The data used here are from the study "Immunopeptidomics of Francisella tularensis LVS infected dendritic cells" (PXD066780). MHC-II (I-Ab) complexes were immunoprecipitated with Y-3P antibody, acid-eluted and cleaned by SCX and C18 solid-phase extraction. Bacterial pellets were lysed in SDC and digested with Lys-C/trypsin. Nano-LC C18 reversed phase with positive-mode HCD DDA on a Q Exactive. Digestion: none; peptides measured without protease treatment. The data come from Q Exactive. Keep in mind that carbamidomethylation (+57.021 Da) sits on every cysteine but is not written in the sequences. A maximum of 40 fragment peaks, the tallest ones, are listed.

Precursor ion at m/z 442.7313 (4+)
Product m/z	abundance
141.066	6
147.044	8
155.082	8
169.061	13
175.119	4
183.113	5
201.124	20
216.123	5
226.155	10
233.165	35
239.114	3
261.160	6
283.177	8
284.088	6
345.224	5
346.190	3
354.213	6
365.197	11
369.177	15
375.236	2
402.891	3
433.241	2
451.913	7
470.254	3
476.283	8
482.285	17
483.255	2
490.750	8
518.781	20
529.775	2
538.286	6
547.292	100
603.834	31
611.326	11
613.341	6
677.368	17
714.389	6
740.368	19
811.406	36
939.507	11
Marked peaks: 155.082 -> internal-GP, 169.061 -> b_2-H2O, 226.155 -> internal-PK, 233.165 -> internal-LF-CO, 261.160 -> internal-LF, 283.177 -> internal-GPK, 284.088 -> b_3-H2O, 345.224 -> y_3, 346.190 -> y_9 3+, 354.213 -> internal-GPKA, 365.197 -> y_10 3+, 402.891 -> y_11 3+, 451.913 -> y_12 3+, 470.254 -> y_8 2+, 482.285 -> y_4, 518.781 -> y_9 2+, 538.286 -> y_10-H2O 2+, 547.292 -> y_10 2+, 603.834 -> y_11 2+, 611.326 -> y_5, 677.368 -> y_12 2+, 740.368 -> y_6, 811.406 -> y_7, 939.507 -> y_8
Putative peptide: EGDLFIGPKAEEHRGL - toss-up, 50%; else EGDIFIGPKAEEHRGL - toss-up, 50%
Leucine and isoleucine cannot be told apart here.
Precursor neutral mass: 1766.896 Da